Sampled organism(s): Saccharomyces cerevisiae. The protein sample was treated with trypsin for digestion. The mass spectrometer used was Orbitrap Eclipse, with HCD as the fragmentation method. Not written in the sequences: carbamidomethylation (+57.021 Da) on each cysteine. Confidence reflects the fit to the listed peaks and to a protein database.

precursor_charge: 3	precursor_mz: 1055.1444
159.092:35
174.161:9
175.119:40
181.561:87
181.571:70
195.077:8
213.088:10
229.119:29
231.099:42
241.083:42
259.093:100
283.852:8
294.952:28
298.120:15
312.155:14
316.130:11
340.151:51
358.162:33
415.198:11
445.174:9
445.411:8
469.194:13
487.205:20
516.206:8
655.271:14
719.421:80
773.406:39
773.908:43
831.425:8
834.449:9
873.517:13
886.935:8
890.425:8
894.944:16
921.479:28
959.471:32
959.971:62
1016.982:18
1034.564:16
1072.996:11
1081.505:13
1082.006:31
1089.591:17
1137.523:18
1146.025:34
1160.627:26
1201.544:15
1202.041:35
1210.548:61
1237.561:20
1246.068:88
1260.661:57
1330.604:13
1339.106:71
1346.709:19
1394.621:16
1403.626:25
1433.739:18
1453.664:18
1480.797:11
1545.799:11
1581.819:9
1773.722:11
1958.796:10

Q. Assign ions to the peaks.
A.
175.119,y1
719.421,y5
834.449,y6
921.479,y7
1034.564,y8
1260.661,y10
1545.799,y12
773.406,y12(2+)
894.944,y14(2+)
959.471,y15(2+)
1016.982,y16(2+)
1081.505,y17(2+)
1146.025,y18(2+)
1210.548,y19(2+)
1246.068,y20(2+)
1339.106,y21(2+)
1403.626,y22(2+)
259.093,b2
358.162,b3
487.205,b4
1072.996,y17-NH3(2+)
1137.523,y18-NH3(2+)
1201.544,y19-H2O(2+)
1202.041,y19-NH3(2+)
1237.561,y20-NH3(2+)
1330.604,y21-NH3(2+)
1394.621,y22-H2O(2+)
241.083,b2-H2O
340.151,b3-H2O
469.194,b4-H2O
655.271,b5-H2O
231.099,a2
229.119,int. EV
298.120,int. EW-H2O
316.130,int. EW
415.198,int. VEW
516.206,int. EWAE
159.092,immonium W
773.908,y12(2+) M+1
959.971,y15(2+) M+1
1082.006,y17(2+) M+1

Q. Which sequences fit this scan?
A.
- EEVEWAEEEDEQDREPEISDFNK[Acetyl]LR	very strong

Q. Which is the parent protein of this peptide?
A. RNA polymerase-associated protein RTF1 (RTF1, P53064), residues 224 to 248.

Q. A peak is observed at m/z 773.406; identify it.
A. The ion at m/z 773.406 is y12(2+), corresponding to the last 12 residues (REPEISDFNKLR), charge 2+.